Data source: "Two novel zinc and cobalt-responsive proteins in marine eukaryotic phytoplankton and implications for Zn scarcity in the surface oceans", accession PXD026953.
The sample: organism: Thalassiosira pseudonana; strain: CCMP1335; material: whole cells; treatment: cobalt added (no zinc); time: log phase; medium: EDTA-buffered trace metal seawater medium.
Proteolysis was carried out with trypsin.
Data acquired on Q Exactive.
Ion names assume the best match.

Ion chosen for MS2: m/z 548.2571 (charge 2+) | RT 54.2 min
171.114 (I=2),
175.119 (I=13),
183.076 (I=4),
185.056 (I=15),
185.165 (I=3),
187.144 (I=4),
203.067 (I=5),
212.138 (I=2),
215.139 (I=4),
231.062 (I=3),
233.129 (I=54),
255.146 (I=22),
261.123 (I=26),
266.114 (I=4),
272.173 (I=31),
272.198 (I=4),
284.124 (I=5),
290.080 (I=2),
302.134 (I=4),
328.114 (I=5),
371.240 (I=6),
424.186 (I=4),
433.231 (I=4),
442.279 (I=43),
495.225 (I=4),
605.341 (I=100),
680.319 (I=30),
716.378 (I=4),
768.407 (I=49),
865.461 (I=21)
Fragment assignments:
- int. AV, 171.114
- y1, 175.119
- a2, 203.067
- b2, 231.062
- int. PY-CO, 233.129
- y2-NH3, 255.146
- int. PY, 261.123
- y2, 272.173
- b3, 328.114
- y3, 371.240
- int. PYY, 424.186
- y7²⁺, 433.231
- y4, 442.279
- int. PYYA, 495.225
- y5, 605.341
- y6, 768.407
- y7, 865.461
Ranked matches:
#1 DDPYYAVPR, probability 99%
Mods: none | Chemical formula: C50H70N12O16 | Calculated monoisotopic mass: 1094.5033 Da | Precursor error: -3.3 ppm | Bond coverage: 7 of 8 | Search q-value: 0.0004 | Protein: ethanolamine-phosphate cytidylyltransferase (THAPSDRAFT_20823, B8BQX1) | Measured neutral mass: 1094.500 Da